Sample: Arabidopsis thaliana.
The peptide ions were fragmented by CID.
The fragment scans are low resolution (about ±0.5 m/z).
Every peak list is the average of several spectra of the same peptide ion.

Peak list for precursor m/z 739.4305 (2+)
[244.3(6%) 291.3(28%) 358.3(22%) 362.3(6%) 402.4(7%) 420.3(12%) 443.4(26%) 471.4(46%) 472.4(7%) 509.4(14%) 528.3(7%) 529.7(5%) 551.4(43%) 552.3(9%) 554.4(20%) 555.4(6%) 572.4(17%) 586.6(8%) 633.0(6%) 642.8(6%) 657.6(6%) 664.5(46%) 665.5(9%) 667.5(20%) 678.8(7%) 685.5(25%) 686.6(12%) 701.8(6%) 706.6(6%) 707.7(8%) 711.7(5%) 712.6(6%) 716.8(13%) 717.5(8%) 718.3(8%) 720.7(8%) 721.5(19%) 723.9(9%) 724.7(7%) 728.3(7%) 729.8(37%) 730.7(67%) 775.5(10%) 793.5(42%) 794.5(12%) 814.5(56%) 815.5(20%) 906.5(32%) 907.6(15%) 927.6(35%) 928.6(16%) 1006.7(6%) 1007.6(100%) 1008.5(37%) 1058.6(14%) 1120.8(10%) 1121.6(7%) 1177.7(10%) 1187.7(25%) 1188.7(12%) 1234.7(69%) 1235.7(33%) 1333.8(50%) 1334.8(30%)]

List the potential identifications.
(itraq4)-VGGITLEIMEK(itraq4) [almost certain]

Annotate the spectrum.
b1 at 244.3, y1 at 291.3, b3 at 358.3, y2-H2O at 402.4, y2 at 420.3, a4 at 443.4, b4 at 471.4, b4 isotope at 472.4, y3 at 551.4, y3 isotope at 552.3, b5-H2O at 554.4, b5-H2O isotope at 555.4, b5 at 572.4, a6 at 657.6, y4 at 664.5, y4 isotope at 665.5, b6-H2O at 667.5, b6 at 685.5, b6 isotope at 686.6, parent-H2O(2+) at 730.7, y5-H2O at 775.5, y5 at 793.5, y5 isotope at 794.5, b7 at 814.5, b7 isotope at 815.5, y6 at 906.5, y6 isotope at 907.6, b8 at 927.6, b8 isotope at 928.6, y7 at 1007.6, y7 isotope at 1008.5, b9 at 1058.6, y8 at 1120.8, y8 isotope at 1121.6, y9 at 1177.7, b10 at 1187.7, b10 isotope at 1188.7, y10 at 1234.7, y10 isotope at 1235.7